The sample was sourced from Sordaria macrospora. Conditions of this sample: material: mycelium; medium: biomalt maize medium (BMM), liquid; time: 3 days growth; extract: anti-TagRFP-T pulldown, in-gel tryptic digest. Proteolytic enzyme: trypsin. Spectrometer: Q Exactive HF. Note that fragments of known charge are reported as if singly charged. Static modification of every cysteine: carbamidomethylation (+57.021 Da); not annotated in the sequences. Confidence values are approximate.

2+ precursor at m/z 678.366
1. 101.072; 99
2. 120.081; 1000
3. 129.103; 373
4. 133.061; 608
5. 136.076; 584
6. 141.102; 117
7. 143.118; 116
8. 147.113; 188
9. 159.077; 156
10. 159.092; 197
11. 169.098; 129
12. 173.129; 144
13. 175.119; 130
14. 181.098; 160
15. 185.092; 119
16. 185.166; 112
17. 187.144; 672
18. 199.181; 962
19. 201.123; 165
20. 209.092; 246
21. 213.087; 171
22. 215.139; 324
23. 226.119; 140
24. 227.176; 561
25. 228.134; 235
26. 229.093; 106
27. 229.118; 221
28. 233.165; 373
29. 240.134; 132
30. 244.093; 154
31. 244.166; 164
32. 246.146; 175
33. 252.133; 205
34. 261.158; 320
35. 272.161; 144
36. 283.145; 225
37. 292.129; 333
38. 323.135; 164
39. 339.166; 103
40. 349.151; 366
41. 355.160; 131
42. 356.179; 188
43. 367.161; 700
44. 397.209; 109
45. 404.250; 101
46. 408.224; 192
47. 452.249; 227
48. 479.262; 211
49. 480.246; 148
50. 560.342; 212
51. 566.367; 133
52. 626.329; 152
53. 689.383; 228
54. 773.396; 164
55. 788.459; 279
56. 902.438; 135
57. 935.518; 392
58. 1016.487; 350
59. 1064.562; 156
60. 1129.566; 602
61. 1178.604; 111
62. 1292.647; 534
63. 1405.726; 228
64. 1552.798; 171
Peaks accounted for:
  120.081 Imm-F
  129.103 y1-H2O
  147.113 y1
  199.181 a2
  227.176 b2
  261.158 y2
  408.224 y3
  479.262 y4
  626.329 y5
  773.396 y6
  902.438 y7
  1016.487 y8
  1129.566 y9
Peptide call: IIINEFFAFNK (confidence 90%)
Mods: none
Elemental formula: C67H98N14O16
Share of listed intensity explained: 31%
Bond coverage: 9 of 10
Protein: H+/nucleoside cotransporter (SMACR_03600, A0A8S9A7L5)
Location: 528-538
Neutral mass: 1354.717 Da